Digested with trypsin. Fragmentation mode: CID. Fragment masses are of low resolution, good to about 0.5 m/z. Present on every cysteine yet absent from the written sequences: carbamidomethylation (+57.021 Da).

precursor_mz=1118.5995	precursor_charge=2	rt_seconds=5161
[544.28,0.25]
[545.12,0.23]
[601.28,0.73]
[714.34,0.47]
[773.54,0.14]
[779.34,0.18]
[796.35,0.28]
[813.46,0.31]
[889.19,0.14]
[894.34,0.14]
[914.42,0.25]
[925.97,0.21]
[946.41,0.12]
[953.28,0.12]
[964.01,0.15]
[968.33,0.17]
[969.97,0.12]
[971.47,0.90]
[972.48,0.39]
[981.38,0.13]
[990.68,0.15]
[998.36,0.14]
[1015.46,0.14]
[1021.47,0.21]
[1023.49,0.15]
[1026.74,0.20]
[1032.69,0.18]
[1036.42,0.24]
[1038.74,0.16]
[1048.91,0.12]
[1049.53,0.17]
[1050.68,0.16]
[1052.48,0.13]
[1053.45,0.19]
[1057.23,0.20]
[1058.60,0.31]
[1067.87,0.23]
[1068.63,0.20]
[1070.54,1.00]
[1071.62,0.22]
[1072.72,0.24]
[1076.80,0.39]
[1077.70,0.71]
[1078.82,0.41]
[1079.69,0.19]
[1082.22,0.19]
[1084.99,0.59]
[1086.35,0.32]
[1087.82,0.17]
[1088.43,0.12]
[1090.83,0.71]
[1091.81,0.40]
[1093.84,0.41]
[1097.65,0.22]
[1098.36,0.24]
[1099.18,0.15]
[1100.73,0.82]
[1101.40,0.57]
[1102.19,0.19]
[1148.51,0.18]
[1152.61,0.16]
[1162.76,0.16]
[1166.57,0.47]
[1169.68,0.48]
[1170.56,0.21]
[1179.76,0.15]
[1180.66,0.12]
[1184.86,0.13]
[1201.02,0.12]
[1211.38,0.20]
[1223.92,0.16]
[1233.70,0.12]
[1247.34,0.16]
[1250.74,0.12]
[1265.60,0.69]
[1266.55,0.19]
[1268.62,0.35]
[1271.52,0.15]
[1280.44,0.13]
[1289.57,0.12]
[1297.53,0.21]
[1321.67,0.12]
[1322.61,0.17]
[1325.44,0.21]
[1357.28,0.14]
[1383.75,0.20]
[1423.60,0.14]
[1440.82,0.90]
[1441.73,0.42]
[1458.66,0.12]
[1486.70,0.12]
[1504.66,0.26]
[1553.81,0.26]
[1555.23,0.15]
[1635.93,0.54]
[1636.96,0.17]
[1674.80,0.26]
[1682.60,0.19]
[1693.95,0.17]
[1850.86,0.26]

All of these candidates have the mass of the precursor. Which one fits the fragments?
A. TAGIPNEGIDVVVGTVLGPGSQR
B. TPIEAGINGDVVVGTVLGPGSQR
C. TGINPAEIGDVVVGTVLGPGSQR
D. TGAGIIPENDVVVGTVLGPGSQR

It's C: TGINPAEIGDVVVGTVLGPGSQR. Match counts for b and y ions: 20 for A, 20 for B, 23 for C and 17 for D.

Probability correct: 99%
Matched peaks: 544.28: y5, 601.28: y6, 714.34: y7, 779.34: b8-NH3, 796.35: b8, 813.46: y8, 914.42: y9, 925.97: y19++, 968.33: b10, 971.47: y10, 972.48: y10 isotope, 1049.53: b11-H2O, 1070.54: y11, 1071.62: y11 isotope, 1148.51: b12-H2O, 1152.61: y12-NH3, 1166.57: b12, 1169.68: y12, 1170.56: y12 isotope, 1265.60: b13, 1266.55: b13 isotope, 1268.62: y13, 1322.61: b14, 1383.75: y14, 1440.82: y15, 1441.73: y15 isotope, 1504.66: b16-H2O, 1553.81: y16, 1635.93: b17, 1636.96: b17 isotope, 1674.80: b18-H2O, 1850.86: y19